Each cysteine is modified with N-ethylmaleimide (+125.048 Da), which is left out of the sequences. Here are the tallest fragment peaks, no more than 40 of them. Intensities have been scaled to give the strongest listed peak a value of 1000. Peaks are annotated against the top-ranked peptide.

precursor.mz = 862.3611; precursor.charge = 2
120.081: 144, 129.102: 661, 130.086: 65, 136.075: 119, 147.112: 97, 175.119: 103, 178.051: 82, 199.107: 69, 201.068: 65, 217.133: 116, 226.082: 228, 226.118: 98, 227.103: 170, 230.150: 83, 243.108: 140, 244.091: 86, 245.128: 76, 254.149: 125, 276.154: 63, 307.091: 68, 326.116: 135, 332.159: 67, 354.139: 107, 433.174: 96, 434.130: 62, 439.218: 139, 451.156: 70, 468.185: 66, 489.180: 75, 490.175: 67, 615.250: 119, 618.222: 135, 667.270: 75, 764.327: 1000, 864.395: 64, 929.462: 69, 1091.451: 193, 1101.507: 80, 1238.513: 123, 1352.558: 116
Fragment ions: y5+ 764.327, y1-H2O+ 129.102, b2-H2O+ 226.082, y7+ 1091.451, Imm-F 120.081, NQ internal 243.108, y3+ 439.218, PCYE internal 618.222, PC internal 326.116, y8+ 1238.513, Imm-Y 136.075, b5-H2O+ 615.250, y9+ 1352.558, b3-H2O+ 354.139, y1+ 147.112, b2+ 244.091, y4+ 667.270, PCY internal 489.180, NFC internal 490.175, b4-H2O+ 468.185, y1-NH3+ 130.086, y2+ 276.154
Sequences that fit:
1. ENQNFCVPCYEK (99%)
Modified residues: only the fixed ones | Chemical formula: C75H106N18O25S2 | Matched intensity: 72% | Cleavages seen: 9 of 11 | From protein: Four and a half LIM domains protein 2 (Fhl2, O35115) | Location: 145-156 | Taxon: Rattus norvegicus | Precursor neutral mass: 1722.708 Da

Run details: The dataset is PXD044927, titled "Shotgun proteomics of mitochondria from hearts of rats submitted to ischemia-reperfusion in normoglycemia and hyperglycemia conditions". This sample is of Rattus norvegicus origin. Recorded for this sample: material: cardiac mitochondria; treatment: ex vivo ischemia-reperfusion; medium: hyperglycemic Krebs-Henseleit buffer. Protease used: trypsin. Analysis was carried out on Q Exactive HF.